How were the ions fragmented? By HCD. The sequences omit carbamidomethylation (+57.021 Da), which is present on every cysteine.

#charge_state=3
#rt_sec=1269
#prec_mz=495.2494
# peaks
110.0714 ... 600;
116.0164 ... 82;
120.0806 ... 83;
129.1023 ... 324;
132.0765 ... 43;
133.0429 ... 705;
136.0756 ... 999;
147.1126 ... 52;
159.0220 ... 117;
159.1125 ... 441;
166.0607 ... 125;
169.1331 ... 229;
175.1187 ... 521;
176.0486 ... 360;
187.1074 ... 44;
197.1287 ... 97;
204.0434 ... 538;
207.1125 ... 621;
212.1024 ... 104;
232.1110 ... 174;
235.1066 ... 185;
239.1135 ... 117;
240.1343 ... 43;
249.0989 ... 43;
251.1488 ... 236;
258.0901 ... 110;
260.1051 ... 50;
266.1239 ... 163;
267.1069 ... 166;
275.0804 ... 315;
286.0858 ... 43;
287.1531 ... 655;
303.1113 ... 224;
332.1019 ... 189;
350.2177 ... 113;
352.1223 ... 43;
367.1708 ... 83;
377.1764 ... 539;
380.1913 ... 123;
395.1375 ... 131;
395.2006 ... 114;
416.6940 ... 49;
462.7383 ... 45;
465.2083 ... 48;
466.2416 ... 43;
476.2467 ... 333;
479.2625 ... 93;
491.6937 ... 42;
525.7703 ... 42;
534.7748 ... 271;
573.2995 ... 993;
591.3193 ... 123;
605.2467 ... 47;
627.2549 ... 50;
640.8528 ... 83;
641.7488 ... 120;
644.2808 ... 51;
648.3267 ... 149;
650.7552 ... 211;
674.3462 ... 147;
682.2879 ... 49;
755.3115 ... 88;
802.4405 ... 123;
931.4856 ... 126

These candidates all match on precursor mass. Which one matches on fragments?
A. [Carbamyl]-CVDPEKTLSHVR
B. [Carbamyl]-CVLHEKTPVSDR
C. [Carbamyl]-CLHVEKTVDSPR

Best fit: B
The matched b and y ions number 5 for A, 14 for B and 10 for C.

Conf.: almost certain
Marked peaks: y1 (175.1187); y3 (377.1764); y4 (476.2467); y5 (573.2995); y5^2 (287.1531); y6 (674.3462); y7 (802.4405); y8 (931.4856); y8^2 (466.2416); y9^2 (534.7748); y10^2 (591.3193); y11^2 (640.8528); b1 (204.0434); b2 (303.1113); y9-H2O^2 (525.7703); a1 (176.0486); internal VS-CO (159.1125); internal PV-CO (169.1331); internal VS (187.1074); internal PV (197.1287); internal HE-CO (239.1135); internal HE-H2O (249.0989); internal LH (251.1488); internal HE (267.1069); internal VLH (350.2177); internal LHE (380.1913); internal HEK (395.2006); internal VLHE (479.2625); imm H (110.0714); imm C(cam) (133.0429)